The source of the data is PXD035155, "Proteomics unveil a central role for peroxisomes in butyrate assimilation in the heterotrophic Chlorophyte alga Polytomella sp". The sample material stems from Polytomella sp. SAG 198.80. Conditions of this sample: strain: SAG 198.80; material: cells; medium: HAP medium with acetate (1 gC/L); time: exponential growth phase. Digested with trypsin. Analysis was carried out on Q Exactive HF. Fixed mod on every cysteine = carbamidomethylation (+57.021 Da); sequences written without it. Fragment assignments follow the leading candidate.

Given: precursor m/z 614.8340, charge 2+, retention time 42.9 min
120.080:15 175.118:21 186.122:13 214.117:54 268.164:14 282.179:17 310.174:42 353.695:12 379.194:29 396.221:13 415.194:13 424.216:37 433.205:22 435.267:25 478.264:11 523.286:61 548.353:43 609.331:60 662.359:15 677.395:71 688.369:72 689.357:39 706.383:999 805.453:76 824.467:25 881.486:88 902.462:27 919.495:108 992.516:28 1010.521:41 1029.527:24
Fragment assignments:
m/z 175.118: y1+
m/z 609.331: y5+
m/z 706.383: y6+
m/z 353.695: y6++
m/z 805.453: y7+
m/z 919.495: y8+
m/z 310.174: b3+
m/z 424.216: b4+
m/z 523.286: b5+
m/z 688.369: y6-H2O+
m/z 902.462: y8-NH3+
m/z 689.357: b7-H2O+
m/z 282.179: a3+
m/z 396.221: a4+
m/z 186.122: VN-CO internal
m/z 214.117: VN internal
m/z 433.205: PSFT internal
m/z 120.080: imm(F)
Match: [Gln->pyro-Glu]-QVVNVPSFTVR
Assignment confidence: 0.99
Modifications: cyclisation to pyroglutamate on the N-terminus
Molecular formula: C56H89N15O16
Calculated mass: 1227.6612 Da
Share of listed intensity explained: 80%
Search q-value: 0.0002
Stretches of unproven order: Q1-V3, S7-V10